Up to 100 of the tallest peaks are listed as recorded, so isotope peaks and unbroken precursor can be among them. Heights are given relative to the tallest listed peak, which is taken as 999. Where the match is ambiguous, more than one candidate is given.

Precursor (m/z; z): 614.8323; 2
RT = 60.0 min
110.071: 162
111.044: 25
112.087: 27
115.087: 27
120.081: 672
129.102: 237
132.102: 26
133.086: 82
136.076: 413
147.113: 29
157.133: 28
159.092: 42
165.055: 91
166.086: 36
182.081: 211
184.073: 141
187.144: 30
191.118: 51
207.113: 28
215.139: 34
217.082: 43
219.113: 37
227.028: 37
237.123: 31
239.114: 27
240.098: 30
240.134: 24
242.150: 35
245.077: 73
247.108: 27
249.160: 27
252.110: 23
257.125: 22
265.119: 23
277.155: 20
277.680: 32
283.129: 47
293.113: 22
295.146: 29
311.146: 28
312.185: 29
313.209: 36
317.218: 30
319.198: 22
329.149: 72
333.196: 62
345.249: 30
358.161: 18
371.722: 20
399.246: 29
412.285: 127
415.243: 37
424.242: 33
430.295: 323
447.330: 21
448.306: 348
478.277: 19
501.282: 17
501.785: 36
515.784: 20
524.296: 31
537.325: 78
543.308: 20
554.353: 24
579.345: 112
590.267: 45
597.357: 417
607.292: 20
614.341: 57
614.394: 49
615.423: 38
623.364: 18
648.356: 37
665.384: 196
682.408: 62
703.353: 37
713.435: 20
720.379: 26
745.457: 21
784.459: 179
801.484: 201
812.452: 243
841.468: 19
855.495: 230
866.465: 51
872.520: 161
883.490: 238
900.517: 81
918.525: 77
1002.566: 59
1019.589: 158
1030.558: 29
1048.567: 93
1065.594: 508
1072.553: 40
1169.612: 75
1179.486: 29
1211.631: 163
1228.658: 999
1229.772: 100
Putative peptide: RQRLQFAFY (confidence 99%)
Error: -1.0 ppm
Intensity explained: 40%
Bonds covered: 6 of 8
From protein: Beta-1,4-galactosyltransferase 5 (B4GALT5, O43286)
Protein positions: 190-198
Species: Homo sapiens
Annotated peaks: imm. R-NH3 = 112.087, imm. F = 120.081, imm. Y = 136.076, y1 = 182.081, b4^2+ = 277.680, y2 = 329.149, b5-NH3^2+ = 333.196, b6^2+ = 415.243, b3-NH3 = 424.242, b8-NH3^2+ = 515.784, b8^2+ = 524.296, b4-NH3 = 537.325, b4 = 554.353, b5-NH3 = 665.384, b5 = 682.408, b6-NH3 = 812.452, a7 = 872.520, b7-NH3 = 883.490, b7 = 900.517, b8-NH3 = 1030.558, y8 = 1072.553, p = 1228.658

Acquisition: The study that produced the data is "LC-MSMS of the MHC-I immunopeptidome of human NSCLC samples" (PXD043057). The specimen is from Homo sapiens. Experimental condition: material: lung tumor tissue; clinical group: non-small cell lung carcinoma; extract: MHC class I immunoprecipitation (W6/32), eluted peptides. Undigested sample; no protease applied. Analysis was carried out on orbitrap.